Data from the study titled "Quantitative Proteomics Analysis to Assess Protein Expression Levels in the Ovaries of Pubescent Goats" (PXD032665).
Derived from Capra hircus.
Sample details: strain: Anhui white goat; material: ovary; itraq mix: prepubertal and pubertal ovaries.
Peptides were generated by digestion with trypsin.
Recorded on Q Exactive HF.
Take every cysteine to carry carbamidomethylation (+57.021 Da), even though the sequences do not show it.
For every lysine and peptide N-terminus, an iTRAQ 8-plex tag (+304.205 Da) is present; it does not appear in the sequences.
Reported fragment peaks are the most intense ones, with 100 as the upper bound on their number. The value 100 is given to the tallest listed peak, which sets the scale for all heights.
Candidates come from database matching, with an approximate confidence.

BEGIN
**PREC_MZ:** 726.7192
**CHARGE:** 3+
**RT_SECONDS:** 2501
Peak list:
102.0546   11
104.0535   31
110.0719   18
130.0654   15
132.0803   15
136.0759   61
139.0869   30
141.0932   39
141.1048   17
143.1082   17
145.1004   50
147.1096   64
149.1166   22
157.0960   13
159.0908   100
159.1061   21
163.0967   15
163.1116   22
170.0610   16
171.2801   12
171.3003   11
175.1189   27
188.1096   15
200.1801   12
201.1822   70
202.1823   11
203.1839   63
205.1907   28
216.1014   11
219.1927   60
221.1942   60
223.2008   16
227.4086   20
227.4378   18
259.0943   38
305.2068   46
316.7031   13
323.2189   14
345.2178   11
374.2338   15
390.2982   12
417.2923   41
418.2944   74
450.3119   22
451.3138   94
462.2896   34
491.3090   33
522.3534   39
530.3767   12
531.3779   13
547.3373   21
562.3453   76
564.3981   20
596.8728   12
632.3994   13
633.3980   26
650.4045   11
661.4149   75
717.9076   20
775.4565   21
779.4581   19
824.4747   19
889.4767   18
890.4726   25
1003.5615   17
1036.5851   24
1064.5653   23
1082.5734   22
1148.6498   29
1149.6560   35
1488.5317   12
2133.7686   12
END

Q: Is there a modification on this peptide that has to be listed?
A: Nope.

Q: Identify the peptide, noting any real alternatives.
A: SVAVYGGGSMWEQAK
Probability: 99%

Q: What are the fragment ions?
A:
102.0546 immonium E
104.0535 immonium M
136.0759 immonium Y
159.0908 immonium W
451.3138 y(1)
491.3090 b(2)
522.3534 y(2)
562.3453 b(3)
632.3994 y(3)-H2O
650.4045 y(3)
661.4149 b(4)
779.4581 y(4)
824.4747 b(5)
1064.5653 b(9)-H2O
1082.5734 b(9)

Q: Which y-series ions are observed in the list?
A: y1, y2, y3 and y4.

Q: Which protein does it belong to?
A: ATP-dependent RNA helicase DDX42 (DDX42, A0A452EKZ7), residues 357 to 371; number of other genes with the same peptide: 1.